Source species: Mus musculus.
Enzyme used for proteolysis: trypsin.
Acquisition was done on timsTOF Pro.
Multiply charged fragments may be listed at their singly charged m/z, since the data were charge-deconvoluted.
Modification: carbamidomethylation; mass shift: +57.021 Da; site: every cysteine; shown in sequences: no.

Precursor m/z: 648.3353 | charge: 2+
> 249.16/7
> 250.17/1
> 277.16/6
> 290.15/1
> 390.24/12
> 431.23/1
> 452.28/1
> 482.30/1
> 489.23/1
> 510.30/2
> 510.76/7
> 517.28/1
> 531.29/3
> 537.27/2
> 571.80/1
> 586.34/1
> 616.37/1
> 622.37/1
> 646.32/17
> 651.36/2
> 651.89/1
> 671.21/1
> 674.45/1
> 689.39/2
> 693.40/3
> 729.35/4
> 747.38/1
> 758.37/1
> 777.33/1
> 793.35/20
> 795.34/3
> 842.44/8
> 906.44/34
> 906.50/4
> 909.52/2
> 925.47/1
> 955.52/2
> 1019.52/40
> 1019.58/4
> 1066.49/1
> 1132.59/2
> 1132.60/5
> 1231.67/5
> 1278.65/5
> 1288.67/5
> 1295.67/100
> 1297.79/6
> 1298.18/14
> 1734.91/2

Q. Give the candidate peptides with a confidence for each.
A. YLLLM(+15.99)DLQDR, 99%

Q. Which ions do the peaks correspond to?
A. a2 = 249.16, b2 = 277.16, y2 = 290.15, b3 = 390.24, y4 = 531.29, y5 = 646.32, y6-CH4SO = 729.35, b6-H2O = 747.38, y6 = 793.35, y7-CH4SO = 842.44, y7 = 906.44, y8-CH4SO = 955.52, y8 = 1019.52, y9 = 1132.60, precursor = 1295.67

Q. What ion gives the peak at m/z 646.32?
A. The identity of the m/z 646.32 peak is y5: the last 5 residues (DLQDR), charge 1+.

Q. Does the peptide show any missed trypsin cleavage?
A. There are none.